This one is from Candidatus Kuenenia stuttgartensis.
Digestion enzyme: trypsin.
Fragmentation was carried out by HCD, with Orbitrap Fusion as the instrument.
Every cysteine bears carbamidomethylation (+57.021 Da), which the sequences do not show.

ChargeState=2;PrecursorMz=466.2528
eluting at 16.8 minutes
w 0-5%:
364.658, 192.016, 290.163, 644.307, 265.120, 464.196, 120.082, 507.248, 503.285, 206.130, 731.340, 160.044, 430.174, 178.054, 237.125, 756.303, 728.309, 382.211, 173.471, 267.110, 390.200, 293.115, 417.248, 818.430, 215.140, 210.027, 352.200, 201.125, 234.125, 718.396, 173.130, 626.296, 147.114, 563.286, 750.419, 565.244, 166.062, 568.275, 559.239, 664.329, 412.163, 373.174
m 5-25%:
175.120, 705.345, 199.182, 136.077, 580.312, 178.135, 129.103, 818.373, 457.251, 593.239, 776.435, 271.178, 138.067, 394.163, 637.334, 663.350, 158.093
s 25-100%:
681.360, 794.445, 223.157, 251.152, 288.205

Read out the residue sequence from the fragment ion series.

The precursor has m/z 466.2528 and charge 2+, which gives a neutral mass of 930.491 Da.

y series, read from the C-terminus, beginning at water plus a proton (19.018):
y1 175.120: +156.102 = R
y2 288.205: +113.085 = L/I
y3 417.248: +129.043 = E
y4 580.312: +163.064 = Y
y5 681.360: +101.048 = T
y6 794.445: +113.085 = L/I
Delta mass, final y ion to intact peptide (MH+): 137.05 = H

With a proton (1.007) as the starting point, the b ladder from the N-terminus reads:
b2 251.152: +250.145 = maybe H + L/I; order not shown
b3 352.200: +101.048 = T
b5 644.307: +292.107 = maybe E + Y; order not shown
Remaining mass between the last b ion and MH+ - H2O: 269.18 = maybe L/I + R; order not shown

Record: peptide HLTYEIR, matched; mass 930.492 Da, calculated. The steps do not tell L from I, so the letters chosen there are not shown by the ladders.

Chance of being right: 99%
Annotation: {"y(1)": 175.120, "y(2)": 288.205, "y(3)": 417.248, "y(4)": 580.312, "y(5)": 681.360, "y(6)": 794.445, "b(2)": 251.152, "b(3)": 352.200, "b(5)": 644.307, "y(1)-NH3": 158.093, "y(2)-NH3": 271.178, "y(4)-NH3": 563.286, "y(5)-H2O": 663.350, "y(5)-NH3": 664.329, "y(6)-H2O": 776.435, "b(5)-H2O": 626.296, "a(2)": 223.157, "prec-H2O++": 457.251, "int LT": 215.140, "int TY-CO": 237.125, "int TY": 265.120, "int YE": 293.115, "int TYE": 394.163, "int LTYE": 507.248, "imm Y": 136.077}